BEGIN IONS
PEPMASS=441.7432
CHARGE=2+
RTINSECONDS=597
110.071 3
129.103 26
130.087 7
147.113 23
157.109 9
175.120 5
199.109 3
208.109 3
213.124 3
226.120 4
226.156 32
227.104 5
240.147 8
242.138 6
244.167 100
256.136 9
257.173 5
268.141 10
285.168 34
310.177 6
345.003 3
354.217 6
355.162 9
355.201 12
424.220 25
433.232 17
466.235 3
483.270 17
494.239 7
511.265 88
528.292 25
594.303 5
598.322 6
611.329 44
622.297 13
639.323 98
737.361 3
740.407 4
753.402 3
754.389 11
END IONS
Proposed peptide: RQPEQPK (prob. 95%)
Molecular formula: C37H63N13O12 | Calculated mass: 881.4719 Da | Matched intensity: 82% | Protein's organism: Drosophila melanogaster | Measured neutral mass: 881.472 Da | Residues the ladder does not order: R1-Q2, P3-E4
Fragment matches:
m/z 129.103: y1-H2O
m/z 130.087: y1-NH3
m/z 147.113: y1
m/z 199.109: internal PE-CO
m/z 226.120: internal QP
m/z 226.156: y2-H2O
m/z 227.104: internal PE
m/z 244.167: y2
m/z 256.136: b4++
m/z 257.173: a2
m/z 268.141: b2-NH3
m/z 285.168: b2
m/z 354.217: y3-H2O
m/z 355.162: internal QPE
m/z 355.201: y3-NH3
m/z 433.232: p-NH3++
m/z 483.270: a4
m/z 494.239: b4-NH3
m/z 511.265: b4
m/z 598.322: y5
m/z 611.329: a5
m/z 622.297: b5-NH3
m/z 639.323: b5

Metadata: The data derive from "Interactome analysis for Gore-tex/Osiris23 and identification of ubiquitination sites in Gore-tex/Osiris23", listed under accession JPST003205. Sample origin: Drosophila melanogaster. Sample details: strain: Schneider 2 (S2) cells; material: cultured cells; medium: Sf-900II serum-free medium. Digestion: trypsin.